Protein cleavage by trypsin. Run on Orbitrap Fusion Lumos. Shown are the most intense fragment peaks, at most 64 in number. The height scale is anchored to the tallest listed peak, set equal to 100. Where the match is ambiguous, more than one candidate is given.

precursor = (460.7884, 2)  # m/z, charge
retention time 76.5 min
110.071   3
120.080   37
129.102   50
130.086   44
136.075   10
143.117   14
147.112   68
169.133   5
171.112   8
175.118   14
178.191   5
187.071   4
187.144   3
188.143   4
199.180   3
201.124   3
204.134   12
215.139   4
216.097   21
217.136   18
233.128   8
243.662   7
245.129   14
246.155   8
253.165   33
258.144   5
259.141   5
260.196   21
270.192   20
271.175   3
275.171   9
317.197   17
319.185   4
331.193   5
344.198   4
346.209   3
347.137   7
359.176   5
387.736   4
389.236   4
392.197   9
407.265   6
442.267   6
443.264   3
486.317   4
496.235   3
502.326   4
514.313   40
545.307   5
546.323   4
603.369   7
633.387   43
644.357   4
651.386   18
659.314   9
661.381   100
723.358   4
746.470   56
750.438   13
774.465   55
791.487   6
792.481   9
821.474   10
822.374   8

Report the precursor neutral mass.
919.562 Da, obtained as 2 × (m/z − 1.00728).

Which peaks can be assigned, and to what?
{"147.112": "y1", "260.196": "y2", "407.265": "y3", "651.386": "y5", "270.192": "b2", "514.313": "b4", "661.381": "b5", "331.193": "b5++", "774.465": "b6", "387.736": "b6++", "129.102": "y1-H2O", "130.086": "y1-NH3", "253.165": "b2-NH3", "644.357": "b5-NH3", "486.317": "a4", "633.387": "a5", "746.470": "a6", "245.129": "int(PF)", "392.197": "int(PFF)", "120.080": "immonium F"}

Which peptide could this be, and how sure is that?
IRPFFLK (prob. 85%) / something unlisted (prob. 15%)

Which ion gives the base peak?
You are looking at b5 at m/z 661.381, which corresponds to the first 5 residues (IRPFF), charge 1+.

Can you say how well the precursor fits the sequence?
-2.3 ppm, based on a calculated m/z of 460.7895.

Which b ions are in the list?
b2, b4, b5 and b6.

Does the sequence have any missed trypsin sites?
No.